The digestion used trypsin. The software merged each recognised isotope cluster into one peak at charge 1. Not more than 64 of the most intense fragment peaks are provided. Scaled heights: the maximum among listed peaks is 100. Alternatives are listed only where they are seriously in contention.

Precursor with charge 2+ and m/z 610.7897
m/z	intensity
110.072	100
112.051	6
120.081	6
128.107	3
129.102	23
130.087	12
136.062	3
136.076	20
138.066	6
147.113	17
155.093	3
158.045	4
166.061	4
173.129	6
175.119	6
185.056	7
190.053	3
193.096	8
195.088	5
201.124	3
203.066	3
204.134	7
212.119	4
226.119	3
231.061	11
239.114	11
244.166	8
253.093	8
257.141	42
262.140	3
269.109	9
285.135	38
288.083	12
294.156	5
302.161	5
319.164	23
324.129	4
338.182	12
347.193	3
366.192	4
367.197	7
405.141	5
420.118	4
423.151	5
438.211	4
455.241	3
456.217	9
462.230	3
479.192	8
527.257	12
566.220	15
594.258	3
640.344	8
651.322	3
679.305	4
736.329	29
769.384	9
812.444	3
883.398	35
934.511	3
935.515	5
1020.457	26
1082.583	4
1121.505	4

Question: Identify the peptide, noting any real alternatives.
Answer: VTHFGISC[+57.0215]GDK
Match confidence: 0.99

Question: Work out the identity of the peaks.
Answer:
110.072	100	immonium H
112.051	6	none
120.081	6	immonium F
128.107	3	none
129.102	23	y1-18
130.087	12	y1-17
136.062	3	none
136.076	20	none
138.066	6	none
147.113	17	y1
155.093	3	none
158.045	4	none
166.061	4	none
173.129	6	a2
175.119	6	none
185.056	7	none
190.053	3	none
193.096	8	none
195.088	5	none
201.124	3	b2
203.066	3	none
204.134	7	none
212.119	4	none
226.119	3	none
231.061	11	none
239.114	11	int(TH)
244.166	8	none
253.093	8	none
257.141	42	int(HF-28)
262.140	3	y2
269.109	9	none
285.135	38	int(HF)
288.083	12	none
294.156	5	none
302.161	5	none
319.164	23	y3
324.129	4	none
338.182	12	b3
347.193	3	none
366.192	4	none
367.197	7	none
405.141	5	none
420.118	4	int(SC[+57.0215]GD)
423.151	5	none
438.211	4	none
455.241	3	int(HFGI)
456.217	9	none
462.230	3	none
479.192	8	y4
527.257	12	none
566.220	15	y5
594.258	3	none
640.344	8	none
651.322	3	none
679.305	4	y6
736.329	29	y7
769.384	9	none
812.444	3	none
883.398	35	y8
934.511	3	none
935.515	5	none
1020.457	26	y9
1082.583	4	none
1121.505	4	y10

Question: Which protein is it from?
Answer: SFRICE_004522 (SFRICE_004522, A0A2H1W7F0, Spodoptera frugiperda), residues 746 to 756; the same sequence is also encoded elsewhere (other genes: 2).

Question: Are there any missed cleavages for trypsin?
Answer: There are none.

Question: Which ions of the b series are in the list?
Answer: b2 and b3.

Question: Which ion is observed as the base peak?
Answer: The m/z 110.072 peak is immonium H, meaning the immonium ion of histidine.